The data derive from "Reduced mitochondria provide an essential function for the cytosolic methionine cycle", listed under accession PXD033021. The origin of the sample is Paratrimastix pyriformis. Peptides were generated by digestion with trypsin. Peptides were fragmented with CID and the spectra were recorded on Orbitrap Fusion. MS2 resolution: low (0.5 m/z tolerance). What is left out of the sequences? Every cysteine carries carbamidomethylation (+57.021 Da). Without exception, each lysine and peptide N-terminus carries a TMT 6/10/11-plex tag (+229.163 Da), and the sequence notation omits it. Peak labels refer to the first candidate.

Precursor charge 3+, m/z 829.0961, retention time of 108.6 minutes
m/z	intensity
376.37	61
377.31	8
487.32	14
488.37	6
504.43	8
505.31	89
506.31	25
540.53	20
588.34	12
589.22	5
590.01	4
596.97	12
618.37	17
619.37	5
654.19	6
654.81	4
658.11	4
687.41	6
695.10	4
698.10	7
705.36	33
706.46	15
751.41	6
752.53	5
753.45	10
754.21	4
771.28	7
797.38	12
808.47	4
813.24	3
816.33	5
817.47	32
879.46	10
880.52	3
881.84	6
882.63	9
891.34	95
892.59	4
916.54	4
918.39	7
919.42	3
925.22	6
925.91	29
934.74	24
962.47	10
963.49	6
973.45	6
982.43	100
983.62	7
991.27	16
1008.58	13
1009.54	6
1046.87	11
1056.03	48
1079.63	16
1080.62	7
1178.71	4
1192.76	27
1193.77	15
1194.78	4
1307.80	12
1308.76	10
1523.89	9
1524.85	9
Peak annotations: 376.37 y1+; 377.31 y1+ iso1; 487.32 b3+; 505.31 y2+; 506.31 y2+ iso1; 540.53 b8++; 588.34 b4+; 589.22 b4+ iso1; 596.97 b9++; 618.37 y3+; 619.37 y3+ iso1; 687.41 y4-H2O+; 698.10 b11++; 705.36 y4+; 706.46 y4+ iso1; 751.41 b5+; 753.45 b12-H2O++; 817.47 b13-H2O++ or y5-NH3+; 879.46 b6+; 880.52 b6+ iso1; 891.34 b14++; 934.74 b15++; 962.47 y6+; 963.49 y6+ iso1; 982.43 b16-H2O++; 991.27 b16++ or y15-H2O++; 1008.58 b7+; 1009.54 b7+ iso1; 1079.63 b8+; 1080.62 b8+ iso1; 1178.71 y8+; 1192.76 b9+; 1193.77 b9+ iso1; 1307.80 b10+; 1308.76 b10+ iso1; 1523.89 b12+; 1524.85 b12+ iso1
ID: SGLTYQEALDSEQESLEK - 99%
PTMs: only the fixed ones | Calculated monoisotopic mass: 2484.2637 Da | Precursor mass error: +1.1 ppm | Backbone bonds with an ion: 14 of 17 | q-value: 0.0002 | Protein match: Bromodomain adjacent to zinc finger domain protein 1A (PAPYR_677, A0ABQ8UU62) | Protein's organism: Paratrimastix pyriformis